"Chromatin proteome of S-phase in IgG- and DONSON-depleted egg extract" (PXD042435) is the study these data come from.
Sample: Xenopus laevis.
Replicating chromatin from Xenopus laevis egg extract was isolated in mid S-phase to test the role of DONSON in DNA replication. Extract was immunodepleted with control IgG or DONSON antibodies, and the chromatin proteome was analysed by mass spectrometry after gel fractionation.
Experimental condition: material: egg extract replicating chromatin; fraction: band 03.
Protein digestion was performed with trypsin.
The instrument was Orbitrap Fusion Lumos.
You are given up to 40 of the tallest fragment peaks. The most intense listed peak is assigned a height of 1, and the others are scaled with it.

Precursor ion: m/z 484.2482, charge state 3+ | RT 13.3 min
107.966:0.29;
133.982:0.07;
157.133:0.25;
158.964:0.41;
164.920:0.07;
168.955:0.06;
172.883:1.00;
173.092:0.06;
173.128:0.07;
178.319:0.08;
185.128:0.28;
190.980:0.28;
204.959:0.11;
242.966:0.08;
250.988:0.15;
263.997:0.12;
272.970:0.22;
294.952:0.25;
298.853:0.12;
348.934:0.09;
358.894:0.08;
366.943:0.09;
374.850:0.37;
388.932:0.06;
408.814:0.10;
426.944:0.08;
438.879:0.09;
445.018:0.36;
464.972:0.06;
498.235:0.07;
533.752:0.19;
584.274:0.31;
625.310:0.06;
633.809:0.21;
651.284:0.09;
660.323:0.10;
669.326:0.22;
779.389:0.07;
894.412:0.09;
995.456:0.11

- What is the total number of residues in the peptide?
  It contains 13 residues.

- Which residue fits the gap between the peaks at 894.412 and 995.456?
  The observed gap, 101.044, agrees with the residue mass of threonine (T), 101.048.

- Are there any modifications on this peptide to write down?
  Yes. To report: carbamidomethylation on C11.

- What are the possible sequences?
  1) IAVTATDKNTC(+57.02)TR | 99%

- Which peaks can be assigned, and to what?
  651.284 → y5
779.389 → y6
894.412 → y7
995.456 → y8
498.235 → y8 2+
533.752 → y9 2+
584.274 → y10 2+
633.809 → y11 2+
669.326 → y12 2+
185.128 → b2
660.323 → y12-H2O 2+
157.133 → a2

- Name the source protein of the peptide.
  Replication timing regulatory factor 1 S homeolog (rif1.S, I6N3H5), residues 109 to 121.

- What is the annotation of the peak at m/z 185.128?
  The peak at m/z 185.128 is the ion b2, which here means the first 2 residues (IA), charge 1+.

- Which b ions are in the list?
  b2.

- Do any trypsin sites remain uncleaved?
  Missed cleavage count: 1; located after K8.